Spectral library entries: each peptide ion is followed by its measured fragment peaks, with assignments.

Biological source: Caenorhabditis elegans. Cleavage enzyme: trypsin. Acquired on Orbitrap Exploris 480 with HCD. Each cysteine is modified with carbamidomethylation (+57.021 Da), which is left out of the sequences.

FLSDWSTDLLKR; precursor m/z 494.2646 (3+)
120.08[100] [imm(F)]
136.08[3]
147.11[4]
159.09[44] [imm(W)]
172.28[4]
175.12[8] [y1]
203.07[4] [int SD]
207.54[3]
233.16[47] [a2]
261.16[8] [b2]
274.12[3] [int WS]
274.19[3]
288.73[3]
303.21[5] [y2]
321.61[3]
373.23[3] [y6 2+]
387.27[12]
389.14[5]
416.30[5] [y3]
416.75[7] [y7 2+]
485.77[11]
500.36[11]
501.27[6] [y8-NH3 2+]
509.79[10] [y8 2+]
520.24[5]
529.38[7] [y4]
567.30[5] [y9 2+]
571.39[4]
601.81[4] [y10-H2O 2+]
610.81[24] [y10 2+]
615.81[4]
644.41[8] [y5]
685.44[9]
729.45[6]
745.45[20] [y6]
832.49[41] [y7]
1018.58[8]
1133.62[3]
Conf.: 99%

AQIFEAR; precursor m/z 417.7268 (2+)
120.08[21] [imm(F)]
129.10[4]
130.09[3]
136.08[32]
147.11[5]
155.08[4]
158.09[2] [y1-NH3]
166.05[8]
169.13[2]
172.11[3] [a2]
175.12[13] [y1]
183.08[35] [b2-NH3]
196.14[2]
197.13[6]
200.10[71] [b2]
214.15[3]
215.14[2]
218.73[2]
219.15[10]
220.12[2]
229.13[3] [y2-NH3]
233.09[2]
233.16[3]
237.12[21]
246.15[30] [y2]
246.18[3]
247.14[6]
261.15[6]
261.64[2] [y4 2+]
265.12[2]
277.12[3] [int FE]
278.11[3]
297.82[2]
299.14[3]
313.19[2] [b3]
343.23[6]
348.15[2] [int FEA]
372.19[2]
373.20[11] [y6-H2O 2+]
375.20[12] [y3]
390.20[2] [int IFE]
400.70[5]
411.73[2]
487.25[8]
488.25[9]
505.24[3] [y4-NH3]
522.26[59] [y4]
586.31[3]
587.32[6]
635.35[100] [y5]
708.39[3]
746.38[19] [y6-NH3]
822.44[5]
833.42[2]
Conf.: 98%